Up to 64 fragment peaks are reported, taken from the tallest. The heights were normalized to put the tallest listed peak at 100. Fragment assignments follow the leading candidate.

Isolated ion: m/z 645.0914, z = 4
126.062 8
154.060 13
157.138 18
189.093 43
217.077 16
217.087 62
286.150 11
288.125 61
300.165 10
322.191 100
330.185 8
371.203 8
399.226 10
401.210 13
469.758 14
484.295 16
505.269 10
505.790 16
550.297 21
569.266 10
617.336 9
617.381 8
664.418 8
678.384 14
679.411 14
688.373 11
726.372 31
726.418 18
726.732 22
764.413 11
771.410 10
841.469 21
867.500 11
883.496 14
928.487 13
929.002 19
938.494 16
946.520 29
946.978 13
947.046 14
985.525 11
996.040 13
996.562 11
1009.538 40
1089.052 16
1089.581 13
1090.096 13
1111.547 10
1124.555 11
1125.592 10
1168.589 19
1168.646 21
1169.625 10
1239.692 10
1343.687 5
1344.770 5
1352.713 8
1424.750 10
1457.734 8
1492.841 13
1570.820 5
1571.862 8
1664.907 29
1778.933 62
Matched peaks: {"322.191": "y2", "550.297": "y4", "678.384": "y5", "841.469": "y6", "938.494": "y7", "469.758": "y7++", "1009.538": "y8", "505.269": "y8++", "1124.555": "y9", "1492.841": "y12", "1664.907": "y14", "1778.933": "y15", "946.520": "y16++", "996.040": "y17++", "1089.052": "y19++", "726.372": "y19+++", "217.087": "b2", "288.125": "b3", "401.210": "b4", "569.266": "b6-H2O", "189.093": "a2", "399.226": "int. LGEV", "484.295": "int. DRLV", "617.336": "int. PYKLD"}
Possible peptides:
1) SEALGEVLNGDRLVDAPYKLDFR (0.99)
Elemental formula: C114H181N31O37
Calculated monoisotopic mass: 2576.3235 Da
Error: +5.0 ppm
Bonds covered: 15 of 22
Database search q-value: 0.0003
Order taken from the database: S1-E2, G5-E6, G10-D11, R12-V14, L20-D21, F22-R23

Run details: Species in the dataset: Arabidopsis thaliana and Zea mays. Digestion protease: trypsin. Instrument for these spectra: TripleTOF 5600.